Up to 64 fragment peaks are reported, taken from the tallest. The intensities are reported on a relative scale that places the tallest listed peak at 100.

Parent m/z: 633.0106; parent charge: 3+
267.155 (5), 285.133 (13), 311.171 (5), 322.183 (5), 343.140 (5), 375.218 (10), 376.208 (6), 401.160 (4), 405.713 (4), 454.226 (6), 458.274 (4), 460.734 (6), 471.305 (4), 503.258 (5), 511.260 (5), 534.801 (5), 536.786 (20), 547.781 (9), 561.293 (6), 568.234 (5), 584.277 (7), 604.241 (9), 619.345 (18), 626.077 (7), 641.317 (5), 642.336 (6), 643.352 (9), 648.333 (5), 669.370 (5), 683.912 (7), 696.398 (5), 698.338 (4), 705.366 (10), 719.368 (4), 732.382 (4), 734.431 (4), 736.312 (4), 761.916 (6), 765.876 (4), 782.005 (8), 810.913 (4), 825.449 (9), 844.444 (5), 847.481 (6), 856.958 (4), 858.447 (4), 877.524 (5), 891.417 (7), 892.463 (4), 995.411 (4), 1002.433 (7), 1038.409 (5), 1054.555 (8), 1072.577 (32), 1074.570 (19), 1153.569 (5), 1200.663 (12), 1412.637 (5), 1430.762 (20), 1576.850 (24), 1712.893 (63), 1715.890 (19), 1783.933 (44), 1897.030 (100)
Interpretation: IAHFDLKPENIMLLDK
Conf.: 99%
Theoretical neutral mass: 1896.0179 Da | Explained intensity: 38% | Bonds covered: 9 of 15 | Residues whose order the peaks leave open: F4-D5, P8-I11, L14-K16
Identified fragments:
mz,ion
322.183,b(3)
375.218,y(3)
454.226,internal PENI
536.786,y(9)++
584.277,b(5)
619.345,y(5)
705.366,b(12)++
761.916,b(13)++
825.449,b(7)
856.958,y(14)++
892.463,y(15)++
1054.555,y(9)-H2O
1072.577,y(9)
1200.663,y(10)
1712.893,y(14)
1783.933,y(15)

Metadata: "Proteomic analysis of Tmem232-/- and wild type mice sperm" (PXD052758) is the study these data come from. Sampled organism(s): Mus musculus. Experimental condition: material: sperm from caudal epididymis; time: 8 weeks old; multiplexed genotypes: Tmem232 knockout and wild type. Protease for the digest: trypsin. What were the spectra measured on? timsTOF Pro. Multiply charged fragments may be listed at their singly charged m/z, since the data were charge-deconvoluted.